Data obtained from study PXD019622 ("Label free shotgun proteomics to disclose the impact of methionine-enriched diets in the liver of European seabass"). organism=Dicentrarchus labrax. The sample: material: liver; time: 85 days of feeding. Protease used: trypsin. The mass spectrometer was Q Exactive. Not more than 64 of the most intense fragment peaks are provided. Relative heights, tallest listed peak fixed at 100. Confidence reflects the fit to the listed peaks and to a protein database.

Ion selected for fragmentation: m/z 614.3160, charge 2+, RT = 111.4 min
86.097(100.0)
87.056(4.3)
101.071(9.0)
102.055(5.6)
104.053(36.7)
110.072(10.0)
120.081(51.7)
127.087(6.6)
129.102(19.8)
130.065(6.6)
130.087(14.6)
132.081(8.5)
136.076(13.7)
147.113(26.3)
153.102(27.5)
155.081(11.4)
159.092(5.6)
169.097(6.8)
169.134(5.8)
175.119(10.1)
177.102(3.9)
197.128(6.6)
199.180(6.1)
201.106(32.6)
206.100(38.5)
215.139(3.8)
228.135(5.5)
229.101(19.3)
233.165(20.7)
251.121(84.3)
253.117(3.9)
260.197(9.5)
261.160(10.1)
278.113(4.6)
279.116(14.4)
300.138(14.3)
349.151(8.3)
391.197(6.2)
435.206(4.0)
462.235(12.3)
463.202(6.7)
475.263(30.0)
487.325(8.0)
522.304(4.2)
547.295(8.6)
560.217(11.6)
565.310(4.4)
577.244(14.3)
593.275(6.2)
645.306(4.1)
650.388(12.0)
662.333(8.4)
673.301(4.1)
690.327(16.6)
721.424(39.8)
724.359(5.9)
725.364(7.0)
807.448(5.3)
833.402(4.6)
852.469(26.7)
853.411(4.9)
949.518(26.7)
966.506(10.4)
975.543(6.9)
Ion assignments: 86.097 = imm(L/I), 251.121 = a2, 120.081 = imm(F), 721.424 = y6, 104.053 = imm(M), 201.106 = internal PM-CO, 475.263 = y8^2, 949.518 = y8, 852.469 = y7, 147.113 = y1, 129.102 = y1-H2O, 229.101 = internal PM, 690.327 = internal PMAYNL, 130.087 = y1-NH3, 279.116 = b2, 300.138 = internal PMA, 577.244 = internal PMAYN, 136.076 = imm(Y), 462.235 = internal AYNL, 650.388 = y5, 260.197 = y2, 349.151 = internal AYN, 487.325 = y4, 463.202 = internal PMAY, 391.197 = internal YNL, 228.135 = internal NL, 278.113 = internal YN, 87.056 = imm(N)
Top hit: MFPMAYNLIK (firm)
Modifications: none | Chemical formula: C58H90N12O13S2 | Theoretical neutral mass: 1226.6192 Da | Bonds covered: 7 of 9 | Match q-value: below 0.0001 | Protein's organism: Dicentrarchus labrax | Measured neutral mass: 1226.617 Da | Order taken from the database: M1-F2, N7-L8